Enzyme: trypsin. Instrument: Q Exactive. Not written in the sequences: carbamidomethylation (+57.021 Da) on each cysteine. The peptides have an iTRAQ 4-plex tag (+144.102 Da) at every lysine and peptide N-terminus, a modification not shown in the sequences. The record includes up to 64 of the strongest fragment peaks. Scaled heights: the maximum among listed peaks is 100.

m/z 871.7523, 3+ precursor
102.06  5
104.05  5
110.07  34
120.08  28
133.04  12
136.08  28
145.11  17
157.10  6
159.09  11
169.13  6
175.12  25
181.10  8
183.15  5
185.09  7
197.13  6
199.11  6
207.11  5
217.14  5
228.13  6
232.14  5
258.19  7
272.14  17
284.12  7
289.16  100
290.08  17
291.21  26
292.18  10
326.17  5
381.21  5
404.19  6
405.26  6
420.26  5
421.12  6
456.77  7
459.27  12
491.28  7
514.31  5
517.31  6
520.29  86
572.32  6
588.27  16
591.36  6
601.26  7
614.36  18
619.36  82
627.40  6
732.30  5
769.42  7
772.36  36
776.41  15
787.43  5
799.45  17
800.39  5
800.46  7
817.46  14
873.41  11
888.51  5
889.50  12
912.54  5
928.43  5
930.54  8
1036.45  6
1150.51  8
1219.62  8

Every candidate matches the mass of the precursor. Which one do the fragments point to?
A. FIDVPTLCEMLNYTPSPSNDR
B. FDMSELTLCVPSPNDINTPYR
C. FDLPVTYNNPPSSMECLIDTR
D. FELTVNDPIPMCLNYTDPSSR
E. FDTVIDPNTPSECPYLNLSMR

A. Matched b and y ions per candidate: 13 for A, 2 for B, 4 for C, 2 for D and 2 for E.

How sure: probable
Could also be: FIDVPTLCEMLNYTPSPSDNR (outside chance)
Fragment annotation, taking the likeliest candidate:
175.12: y1
404.19: y3
588.27: y5
772.36: y7
873.41: y8
1150.51: y10
292.18: b1
405.26: b2
520.29: b3
619.36: b4
817.46: b6
930.54: b7
1219.62: b9
272.14: y2-H2O
799.45: b6-H2O
912.54: b7-H2O
591.36: a4
157.10: int PS-CO
169.13: int VP-CO
181.10: int PT-H2O
185.09: int PS
197.13: int VP
199.11: int PT
228.13: int LN
290.08: int CE
421.12: int CEM
601.26: int PTLCE
732.30: int PTLCEM
102.06: E immonium
104.05: M immonium
120.08: F immonium
133.04: C(cam) immonium
136.08: Y immonium
145.11: cleaved tag